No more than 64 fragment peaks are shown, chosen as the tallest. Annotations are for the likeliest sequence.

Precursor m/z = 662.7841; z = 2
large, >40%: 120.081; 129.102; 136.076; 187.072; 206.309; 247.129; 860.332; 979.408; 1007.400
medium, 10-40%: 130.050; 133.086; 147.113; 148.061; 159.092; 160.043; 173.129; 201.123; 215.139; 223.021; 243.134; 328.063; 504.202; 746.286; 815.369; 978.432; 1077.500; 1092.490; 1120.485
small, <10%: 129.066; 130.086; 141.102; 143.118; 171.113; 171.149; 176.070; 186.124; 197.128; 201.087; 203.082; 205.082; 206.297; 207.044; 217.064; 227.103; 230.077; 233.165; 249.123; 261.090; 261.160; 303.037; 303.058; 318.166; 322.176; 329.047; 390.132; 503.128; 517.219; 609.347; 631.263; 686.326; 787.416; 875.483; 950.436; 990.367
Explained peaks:
ion	m/z
imm(F)	120.081
y_2-H2O	187.072
y_2	205.082
y_3	318.166
b_8²⁺	504.202
b_4	517.219
b_5	631.263
b_6	746.286
b_7	860.332
a_8	979.408
b_8-NH3	990.367
b_8	1007.400
a_9	1092.490
b_9	1120.485
Candidate: RDNMNDNFLEG
Certainty: secure
Elemental formula: C53H81N17O21S | Precursor neutral mass: 1323.554 Da | Peptide ends: one end was not made by the enzyme | Order taken from the database: R1-M4, E10-G11

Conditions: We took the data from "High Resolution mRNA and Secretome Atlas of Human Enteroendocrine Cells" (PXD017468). The biological source of the sample is Homo sapiens. Sample details: material: organoid conditioned medium; treatment: forskolin; dose: 10 µM; time: 24 h secretion after 5 days differentiation; extract: 10 kDa filtrate, endogenous peptides. Digestion was done with trypsin. MS2 spectra: HCD, acquired on Q Exactive HF.